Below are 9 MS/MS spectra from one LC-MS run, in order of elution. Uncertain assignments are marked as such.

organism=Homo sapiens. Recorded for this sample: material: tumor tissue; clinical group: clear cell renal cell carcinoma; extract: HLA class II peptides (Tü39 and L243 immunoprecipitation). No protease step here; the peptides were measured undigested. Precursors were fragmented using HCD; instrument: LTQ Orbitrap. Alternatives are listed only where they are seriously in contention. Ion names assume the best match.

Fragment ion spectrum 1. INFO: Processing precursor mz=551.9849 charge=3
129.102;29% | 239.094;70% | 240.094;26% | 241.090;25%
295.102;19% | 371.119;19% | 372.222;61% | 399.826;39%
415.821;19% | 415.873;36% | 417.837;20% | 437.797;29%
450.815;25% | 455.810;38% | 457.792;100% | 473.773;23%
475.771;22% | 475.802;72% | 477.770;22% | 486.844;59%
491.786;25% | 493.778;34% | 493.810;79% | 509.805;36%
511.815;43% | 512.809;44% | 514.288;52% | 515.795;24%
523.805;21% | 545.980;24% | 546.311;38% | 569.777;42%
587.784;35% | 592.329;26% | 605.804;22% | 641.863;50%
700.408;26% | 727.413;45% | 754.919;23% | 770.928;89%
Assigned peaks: y1-H2O (129.10) | y3 (372.22) | y10++ (477.77) | y16+++ (514.29) | parent-H2O+++ (545.98) | parent-NH3+++ (546.31) | b13++ (592.33) | b14++ (641.86) | b7 (700.41) | y15++ (727.41) | y16++ (770.93)
Top hit: ISGKRSAPGGGSKVPQK, 90%
Precursor mass error: +0.4 ppm
Backbone bonds with an ion: 5 of 16
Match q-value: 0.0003
Taxon: Homo sapiens

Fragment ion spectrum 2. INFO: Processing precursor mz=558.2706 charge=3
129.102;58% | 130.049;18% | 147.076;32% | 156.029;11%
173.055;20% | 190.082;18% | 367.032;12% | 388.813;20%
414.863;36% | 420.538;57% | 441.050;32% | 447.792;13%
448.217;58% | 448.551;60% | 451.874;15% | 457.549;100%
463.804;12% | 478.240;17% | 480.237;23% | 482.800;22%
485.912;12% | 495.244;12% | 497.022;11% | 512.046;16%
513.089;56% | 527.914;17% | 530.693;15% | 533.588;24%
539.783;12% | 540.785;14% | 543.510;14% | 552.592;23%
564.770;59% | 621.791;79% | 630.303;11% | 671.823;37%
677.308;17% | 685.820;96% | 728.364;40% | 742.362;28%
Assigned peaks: y2-NH3 (173.06) | y2 (190.08) | parent-NH3+++ (552.59) | b9++ (564.77) | b10++ (621.79) | b11-NH3++ (677.31) | b11++ (685.82) | b12++ (742.36)
Top hit: RPSAYMREHNQLNG, 90%
Precursor mass error: -0.0 ppm
Backbone bonds with an ion: 4 of 13
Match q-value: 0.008
Taxon: Homo sapiens

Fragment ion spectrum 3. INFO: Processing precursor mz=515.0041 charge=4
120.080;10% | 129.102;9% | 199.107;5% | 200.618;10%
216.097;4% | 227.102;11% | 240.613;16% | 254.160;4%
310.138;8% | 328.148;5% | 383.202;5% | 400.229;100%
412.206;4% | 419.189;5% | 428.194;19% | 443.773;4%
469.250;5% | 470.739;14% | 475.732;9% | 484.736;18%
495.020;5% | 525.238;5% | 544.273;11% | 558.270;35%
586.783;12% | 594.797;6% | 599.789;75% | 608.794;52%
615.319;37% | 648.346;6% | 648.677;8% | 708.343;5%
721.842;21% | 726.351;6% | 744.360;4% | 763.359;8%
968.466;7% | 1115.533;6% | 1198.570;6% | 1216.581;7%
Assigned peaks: immonium F (120.08) | int. TP (199.11) | y4++ (200.62) | int. TN (216.10) | int. EP (227.10) | int. PR (254.16) | a3 (310.14) | int. TPE (328.15) | y4-NH3 (383.20) | y4 (400.23) | y8-H2O++ (412.21) | b7-H2O++ (419.19) | b7++ (428.19) | int. TNPR (469.25) | b8-H2O++ (475.73) | b8++ (484.74) | b9++ (558.27) | b10-H2O++ (599.79) | b10++ (608.79) | y6 (615.32) | b12++ (721.84) | y7-H2O (726.35) | y7 (744.36) | b13-H2O++ (763.36) | b8 (968.47) | b9 (1115.53) | b10-H2O (1198.57) | b10 (1216.58)
Top hit: (-17.03)-QEPHRHSIFTPETNPRAG, 90%
Precursor mass error: -0.1 ppm
Backbone bonds with an ion: 7 of 17
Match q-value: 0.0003
Taxon: Homo sapiens

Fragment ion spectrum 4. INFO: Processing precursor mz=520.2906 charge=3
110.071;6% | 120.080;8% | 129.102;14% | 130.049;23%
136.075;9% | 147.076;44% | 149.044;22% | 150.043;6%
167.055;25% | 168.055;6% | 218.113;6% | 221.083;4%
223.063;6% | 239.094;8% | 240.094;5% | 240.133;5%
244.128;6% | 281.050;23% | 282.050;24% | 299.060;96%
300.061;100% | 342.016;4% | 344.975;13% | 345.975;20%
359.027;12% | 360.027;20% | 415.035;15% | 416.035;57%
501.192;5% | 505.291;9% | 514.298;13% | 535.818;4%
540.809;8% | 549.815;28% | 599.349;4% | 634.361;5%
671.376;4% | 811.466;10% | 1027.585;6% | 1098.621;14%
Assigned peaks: y1-NH3 (130.05) | y1 (147.08) | y2 (218.11) | b2-H2O (240.13) | int. TAA (244.13) | b10-H2O++ (505.29) | b10++ (514.30) | b11-H2O++ (540.81) | b11++ (549.82) | b12++ (599.35) | b6 (671.38) | b10 (1027.59) | b11 (1098.62)
Top hit: EKGVRTLTAAAVSGAQ, 85%
Precursor mass error: +1.6 ppm
Backbone bonds with an ion: 6 of 15
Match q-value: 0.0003
Taxon: Homo sapiens

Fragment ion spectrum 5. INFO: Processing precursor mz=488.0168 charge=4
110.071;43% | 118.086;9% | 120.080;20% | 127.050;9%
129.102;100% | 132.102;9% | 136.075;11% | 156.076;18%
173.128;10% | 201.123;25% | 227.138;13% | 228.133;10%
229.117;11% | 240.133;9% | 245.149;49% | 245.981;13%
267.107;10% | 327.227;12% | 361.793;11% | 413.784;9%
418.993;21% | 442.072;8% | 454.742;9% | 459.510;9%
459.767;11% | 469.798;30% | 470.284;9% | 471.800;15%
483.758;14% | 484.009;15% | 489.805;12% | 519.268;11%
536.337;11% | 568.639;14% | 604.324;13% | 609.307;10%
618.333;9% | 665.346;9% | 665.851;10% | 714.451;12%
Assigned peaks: y1 (118.09) | immonium F (120.08) | y2-H2O (228.13) | y2-NH3 (229.12) | parent-NH3++++ (483.76) | parent-NH3++++ isotope (484.01) | b15+++ (568.64) | y5-NH3 (618.33)
Top hit: DGKDRVVSLSEKNFKQV, 60%

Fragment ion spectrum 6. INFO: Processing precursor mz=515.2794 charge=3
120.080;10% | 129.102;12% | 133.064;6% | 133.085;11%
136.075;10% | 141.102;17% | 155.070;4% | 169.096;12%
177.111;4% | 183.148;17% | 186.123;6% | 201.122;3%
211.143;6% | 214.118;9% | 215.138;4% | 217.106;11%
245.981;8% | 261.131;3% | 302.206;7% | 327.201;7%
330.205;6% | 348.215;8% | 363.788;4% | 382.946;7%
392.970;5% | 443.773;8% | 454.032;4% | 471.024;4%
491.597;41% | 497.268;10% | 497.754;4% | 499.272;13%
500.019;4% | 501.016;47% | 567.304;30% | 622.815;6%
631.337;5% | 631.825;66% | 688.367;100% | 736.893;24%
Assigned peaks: immonium F (120.08) | a2 (141.10) | b2 (169.10) | int. PL-CO (183.15) | int. PL (211.14) | y13+++ (491.60) | y10++ (567.30) | y11-H2O++ (622.82) | y5 (631.34) | y11++ (631.83) | y12++ (688.37) | y13++ (736.89)
Top hit: APLEGARFALVRED, 90%
Precursor mass error: +0.6 ppm
Backbone bonds with an ion: 5 of 13
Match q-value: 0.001
Taxon: Homo sapiens

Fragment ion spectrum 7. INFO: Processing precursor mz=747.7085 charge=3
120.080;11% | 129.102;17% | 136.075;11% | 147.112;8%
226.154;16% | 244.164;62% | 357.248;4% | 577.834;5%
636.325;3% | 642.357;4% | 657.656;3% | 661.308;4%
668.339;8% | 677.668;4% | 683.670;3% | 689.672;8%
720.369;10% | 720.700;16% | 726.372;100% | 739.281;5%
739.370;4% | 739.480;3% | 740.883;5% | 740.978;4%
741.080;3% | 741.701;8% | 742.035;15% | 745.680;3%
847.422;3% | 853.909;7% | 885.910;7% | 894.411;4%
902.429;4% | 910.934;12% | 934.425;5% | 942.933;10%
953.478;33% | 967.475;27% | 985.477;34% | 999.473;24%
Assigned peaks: y1-H2O (129.10) | y1 (147.11) | y2-H2O (226.15) | y2 (244.16) | y3 (357.25) | y10++ (577.83) | y11++ (642.36) | y16+++ (677.67) | parent-CH4SO+++ (726.37) | parent-H2O+++ (741.70) | parent-NH3+++ (742.04) | b14++ (885.91) | b7-CH4SO (894.41) | b15-NH3++ (934.43) | b15++ (942.93) | b16++ (999.47)
Top hit: (-17.03)-QVM(+15.99)REWEEAERQAKNLPK, 90%
Precursor mass error: +1.3 ppm
Backbone bonds with an ion: 7 of 17
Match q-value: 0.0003
Taxon: Homo sapiens

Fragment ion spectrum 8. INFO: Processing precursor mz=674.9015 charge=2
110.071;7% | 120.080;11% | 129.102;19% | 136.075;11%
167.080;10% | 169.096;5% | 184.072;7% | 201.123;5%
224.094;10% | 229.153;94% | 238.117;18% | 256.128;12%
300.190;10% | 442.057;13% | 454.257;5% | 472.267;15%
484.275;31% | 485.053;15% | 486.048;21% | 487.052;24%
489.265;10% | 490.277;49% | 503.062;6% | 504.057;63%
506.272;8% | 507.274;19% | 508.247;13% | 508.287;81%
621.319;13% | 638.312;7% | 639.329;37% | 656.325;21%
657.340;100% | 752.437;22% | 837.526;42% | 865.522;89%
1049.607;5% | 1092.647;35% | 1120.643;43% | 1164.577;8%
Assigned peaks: y2 (229.15) | int. SPA-H2O (238.12) | int. SPA (256.13) | y3 (300.19) | y5 (484.28) | b8 (752.44) | a9 (837.53) | b9 (865.52) | b11 (1049.61) | a12 (1092.65) | b12 (1120.64)
Top hit: GLRAVSPAIPSAPL, 90%
Precursor mass error: +0.7 ppm
Backbone bonds with an ion: 4 of 13
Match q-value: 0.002
Taxon: Homo sapiens

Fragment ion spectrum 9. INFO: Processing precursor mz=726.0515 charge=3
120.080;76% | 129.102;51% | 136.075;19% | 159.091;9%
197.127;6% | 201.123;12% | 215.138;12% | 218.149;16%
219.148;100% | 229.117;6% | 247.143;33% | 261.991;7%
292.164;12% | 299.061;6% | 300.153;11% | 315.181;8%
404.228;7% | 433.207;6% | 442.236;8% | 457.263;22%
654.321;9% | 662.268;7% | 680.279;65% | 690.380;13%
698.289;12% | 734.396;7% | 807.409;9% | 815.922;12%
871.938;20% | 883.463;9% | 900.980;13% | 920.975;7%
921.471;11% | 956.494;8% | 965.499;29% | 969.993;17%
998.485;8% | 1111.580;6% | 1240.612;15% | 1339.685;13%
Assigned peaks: immonium F (120.08) | immonium Y (136.08) | immonium W (159.09) | y2-NH3 (201.12) | y2 (218.15) | a2 (219.15) | int. VE (229.12) | b2 (247.14) | int. YK (292.16) | int. EGI (300.15) | int. WK (315.18) | y3 (404.23) | b4 (433.21) | y7++ (442.24) | y5 (654.32) | y12++ (734.40) | y13-NH3++ (807.41) | y13++ (815.92) | y7 (883.46) | y15++ (900.98) | y16-H2O++ (956.49) | y16++ (965.50) | y8 (998.49) | y9 (1111.58) | y10 (1240.61) | y11 (1339.69)
Top hit: FVEGIYKVEIDTKSYWKA, 99%
Precursor mass error: +3.4 ppm
Backbone bonds with an ion: 13 of 17
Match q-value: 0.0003
Taxon: Homo sapiens